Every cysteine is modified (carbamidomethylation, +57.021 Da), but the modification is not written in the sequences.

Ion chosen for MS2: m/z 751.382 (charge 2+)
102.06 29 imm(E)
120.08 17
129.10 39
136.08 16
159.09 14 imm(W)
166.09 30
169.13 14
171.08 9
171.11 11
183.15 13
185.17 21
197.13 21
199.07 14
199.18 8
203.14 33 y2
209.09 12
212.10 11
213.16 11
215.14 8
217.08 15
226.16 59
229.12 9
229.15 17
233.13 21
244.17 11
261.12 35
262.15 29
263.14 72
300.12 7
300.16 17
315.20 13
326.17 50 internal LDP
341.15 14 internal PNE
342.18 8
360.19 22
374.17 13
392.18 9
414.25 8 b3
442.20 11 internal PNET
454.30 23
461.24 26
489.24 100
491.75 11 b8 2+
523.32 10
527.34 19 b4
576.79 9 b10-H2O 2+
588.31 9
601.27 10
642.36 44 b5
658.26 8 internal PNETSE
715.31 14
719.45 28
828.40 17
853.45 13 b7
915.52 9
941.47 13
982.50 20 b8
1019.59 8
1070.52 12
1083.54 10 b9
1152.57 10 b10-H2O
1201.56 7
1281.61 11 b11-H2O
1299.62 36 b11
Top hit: KVWLDPNETSEIA, probability 99%
Mods: none; Formula: C67H104N16O23; Calculated mass: 1500.7460 Da; Intensity explained: 28%; Cleavages seen: 7 of 12; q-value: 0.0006; Protein match: Large ribosomal subunit protein eL19A (RPL19A, P0CX82); Residues: 21-33; Neutral mass: 1500.749 Da; Peptide ends: one end was not made by the enzyme

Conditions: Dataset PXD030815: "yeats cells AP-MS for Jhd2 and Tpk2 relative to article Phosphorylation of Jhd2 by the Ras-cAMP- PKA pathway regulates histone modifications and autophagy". Taxonomy: Saccharomyces cerevisiae. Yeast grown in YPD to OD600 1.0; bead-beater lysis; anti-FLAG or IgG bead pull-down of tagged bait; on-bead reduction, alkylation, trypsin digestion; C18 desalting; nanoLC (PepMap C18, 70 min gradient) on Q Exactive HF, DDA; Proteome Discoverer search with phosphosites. Recorded for this sample: material: affinity-purified protein complexes from cell lysate; medium: YPD rich medium; time: grown to OD600 1.0; extract: anti-FLAG or IgG bead affinity purification, on-bead trypsin digest. The proteins were cleaved with trypsin. Fragmentation: HCD; instrument: Q Exactive HF.